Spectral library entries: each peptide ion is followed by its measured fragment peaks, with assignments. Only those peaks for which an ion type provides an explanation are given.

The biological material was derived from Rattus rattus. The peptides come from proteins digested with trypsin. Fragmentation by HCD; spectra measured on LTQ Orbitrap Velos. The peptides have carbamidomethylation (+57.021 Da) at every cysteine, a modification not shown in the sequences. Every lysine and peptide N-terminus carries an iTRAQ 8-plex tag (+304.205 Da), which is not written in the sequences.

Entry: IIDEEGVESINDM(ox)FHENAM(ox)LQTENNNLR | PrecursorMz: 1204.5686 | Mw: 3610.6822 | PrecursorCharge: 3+
ProductMz	Int. [%]	label
110.071	69	H immonium
157.097	13	internal GV
173.128	8	internal SI-CO
175.119	33	y1
199.072	7	internal ES-H2O
201.123	6	internal SI
217.082	6	internal ES
230.076	6	internal ND
239.114	6	internal HE-CO
245.077	11	internal DE
249.097	6	internal HE-H2O
267.108	9	internal HE
285.135	11	internal FH
288.203	6	y2
305.208	29	cleaved tag
343.155	6	internal IND
377.113	5	internal NDM(ox)
390.298	24	a1
402.246	9	y3
414.172	6	internal FHE
418.293	100	b1
430.200	6	internal SIND
431.143	9	internal DEEG
531.377	26	b2
613.316	8	y5-NH3
630.332	22	y5
631.344	8	y5 iso1
646.405	41	b3
759.365	10	y6
775.452	13	b4
860.423	13	y7
861.423	13	y7 iso1
904.486	15	b5
961.514	24	b6
971.467	9	y8-NH3
988.475	13	y8
1032.593	5	a7
1060.586	10	b7
1101.553	12	y9
1184.588	11	y10-CH4SO
Conf.: 99%

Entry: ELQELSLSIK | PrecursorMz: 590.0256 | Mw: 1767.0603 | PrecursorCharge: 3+
ProductMz	Int. [%]	label
101.071	8	Q immonium
102.055	13	E immonium
173.129	28	internal LS-CO
183.113	6	internal LS-H2O
201.124	13	internal LS
215.139	3	internal EL-CO
225.124	8	internal EL-H2O
240.099	3	internal QE-H2O
242.151	5	internal LQ
243.133	2	internal EL
258.109	6	internal QE
270.145	6	internal SLS-H2O
288.156	3	internal SLS
305.211	7	cleaved tag
371.195	3	internal LQE
406.257	7	a1
434.253	100	b1
451.316	56	y1
519.341	11	a2
529.323	3	b2-H2O
547.337	50	b2
633.421	1	y3-H2O
647.400	7	a3
651.432	20	y3
657.391	2	b3-H2O
675.396	52	b3
764.513	3	y4
776.443	12	a4
786.434	2	b4-H2O
787.421	4	b4-NH3
804.439	57	b4
851.549	4	y5
889.533	3	a5
917.524	10	b5
986.543	18	b6-H2O
1004.553	5	b6
Conf.: 99%

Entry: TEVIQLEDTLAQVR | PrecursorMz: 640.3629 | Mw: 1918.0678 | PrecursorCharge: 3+
ProductMz	Int. [%]	label
101.071	15	Q immonium
102.055	6	E immonium
158.092	9	y1-NH3
175.119	28	y1
185.129	2	internal LA
187.144	4	internal TL-CO
197.128	8	internal TL-H2O
199.072	3	internal DT-H2O
200.103	8	internal AQ
200.139	2	internal QV-CO
214.154	4	internal IQ-CO
215.139	10	internal TL
217.082	5	internal DT
225.123	4	internal LE-H2O
227.066	3	internal ED-H2O
228.134	2	internal QV
242.150	9	internal IQ
243.134	4	internal LE
245.077	3	internal ED
257.161	9	y2-NH3
274.187	9	y2
299.171	2	internal AQV
305.209	3	cleaved tag
312.155	7	internal DTL-H2O
313.186	3	internal LAQ
328.114	6	internal EDT-H2O
330.165	3	internal DTL
346.125	3	internal EDT
358.161	2	internal LED
385.219	4	y3-NH3
401.203	3	internal DTLA
402.245	8	y3
406.257	13	b1
456.256	3	y4-NH3
459.208	2	internal LEDT
473.283	26	y4
507.305	11	a2
517.289	14	b2-H2O
535.299	100	b2
586.367	13	y5
606.373	20	a3
616.356	5	b3-H2O
634.368	92	b3
669.404	2	y6-H2O
687.414	26	y6
719.456	3	a4
729.443	2	b4-H2O
747.453	24	b4
784.428	4	y7-H2O
802.442	19	y7
847.512	2	a5
875.511	17	b5
913.471	5	y8-H2O
931.482	13	y8
988.604	2	b6
1044.569	8	y9
1155.602	2	y10-NH3
Conf.: 99%

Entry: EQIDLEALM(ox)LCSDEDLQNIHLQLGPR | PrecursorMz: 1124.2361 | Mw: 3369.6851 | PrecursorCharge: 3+
ProductMz	Int. [%]	label
101.071	5	Q immonium
102.055	9	E immonium
110.071	25	H immonium
133.043	12	C(cam) immonium
157.133	5	internal AL-CO
175.119	15	y1
185.126	5	internal AL
201.123	10	internal ID-CO
203.067	5	internal SD
223.156	7	internal IH-CO
225.122	4	internal LE-H2O
229.118	17	internal ID
233.131	11	internal LM(ox)-CO
242.149	10	internal QI
243.134	14	internal LE
245.077	5	internal DE
248.069	7	internal CS
251.150	13	internal IH
255.145	14	y2-NH3
261.127	10	internal LM(ox)
272.172	8	y2
274.123	5	internal LC
305.207	6	cleaved tag
312.166	16	y3-NH3
314.171	7	internal LEA
329.193	32	y3
332.110	4	internal SDE
345.085	7	internal CSD-H2O
355.234	4	internal LQL
356.193	5	internal LQN
357.181	6	internal QID
358.159	7	internal DLE
360.101	7	internal DED
363.096	8	internal CSD
365.192	5	internal NIH
379.209	7	internal HLQ
406.257	4	a1
410.746	4	y7++
421.161	5	internal M(ox)LC
425.248	8	y4-NH3
429.194	6	internal DLEA
434.252	59	b1
442.276	25	y4
492.290	10	internal IHLQ
534.317	10	a2
544.301	4	b2-H2O
553.309	8	y5-NH3
562.310	64	b2
570.336	37	y5
647.395	8	a3
675.395	29	b3
683.420	42	y6
693.395	4	y12-H2O++
790.421	100	b4
803.447	4	y7-NH3
820.477	49	y7
903.505	34	b5
933.565	13	y8
1004.545	6	a6
1032.547	45	b6
1047.605	18	y9
1103.588	39	b7
1175.661	10	y10
1216.670	6	b8
1288.734	5	y11
Conf.: 99%

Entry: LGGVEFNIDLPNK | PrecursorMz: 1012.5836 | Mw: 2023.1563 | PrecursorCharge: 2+
ProductMz	Int. [%]	label
102.055	9	E immonium
305.209	29	cleaved tag
390.299	35	a1
418.294	100	b1
451.316	14	y1
475.316	52	b2
504.343	13	a3
532.337	96	b3
565.354	7	y2
603.411	30	a4
631.405	27	b4
632.416	6	b4 iso1
662.414	12	y3
732.454	6	a5
760.447	26	b5
1021.556	6	b7
Conf.: 99%

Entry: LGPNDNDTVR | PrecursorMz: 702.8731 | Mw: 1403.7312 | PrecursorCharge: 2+
ProductMz	Int. [%]	label
112.087	7	R-NH3 immonium
158.093	22	y1-NH3
175.119	100	y1
257.161	11	y2-NH3
274.187	18	y2
305.209	13	cleaved tag
313.114	8	internal NDT-H2O
327.131	15	internal PND
331.125	4	internal NDT
357.223	4	y3-H2O
358.206	6	y3-NH3
375.235	89	y3
384.151	11	internal GPND
390.299	14	a1
418.294	41	b1
441.173	6	internal PNDN
473.235	7	y4-NH3
475.315	17	b2
490.262	11	y4
556.200	12	internal PNDND
586.294	4	y5-H2O
587.278	13	y5-NH3
588.291	4	y5-NH3 iso1
604.305	66	y5
719.328	8	y6
816.348	10	y7-NH3
833.371	5	y7
913.407	4	y8-NH3
930.428	14	y8
970.424	8	y9-NH3
987.449	29	y9
Conf.: 99%